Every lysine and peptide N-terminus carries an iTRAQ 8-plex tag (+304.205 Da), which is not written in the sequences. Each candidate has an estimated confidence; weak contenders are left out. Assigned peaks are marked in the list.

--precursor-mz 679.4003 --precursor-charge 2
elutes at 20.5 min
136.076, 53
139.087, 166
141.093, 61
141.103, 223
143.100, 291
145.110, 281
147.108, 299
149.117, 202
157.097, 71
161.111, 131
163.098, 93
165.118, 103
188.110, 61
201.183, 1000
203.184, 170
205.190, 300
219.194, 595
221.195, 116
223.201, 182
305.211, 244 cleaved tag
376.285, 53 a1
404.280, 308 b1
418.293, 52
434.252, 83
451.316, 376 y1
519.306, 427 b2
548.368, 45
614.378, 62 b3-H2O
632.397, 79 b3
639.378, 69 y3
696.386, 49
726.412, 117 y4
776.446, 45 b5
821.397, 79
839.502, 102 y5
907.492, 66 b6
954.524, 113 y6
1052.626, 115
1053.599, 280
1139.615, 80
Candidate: VDISGMK (prob. 99%)
Molecular formula: C45[13C]14H104N14[15N]2O17S
Cleavages seen: 6 of 6
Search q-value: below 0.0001
Precursor neutral mass: 1356.786 Da
Order not fixed by the main ion series: none

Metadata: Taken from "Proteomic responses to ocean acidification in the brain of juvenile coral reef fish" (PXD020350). The sample was sourced from Acanthochromis polyacanthus. Sample details: material: whole brain; time: juvenile, 5 weeks old; extract: protein, tryptic peptides, SCX fractionated; mixed channels: control and elevated CO2 (short-term, long-term, inter-generational) for sensitive and tolerant parental phenotypes. Proteolysis: trypsin. What were the spectra measured on? Q Exactive HF.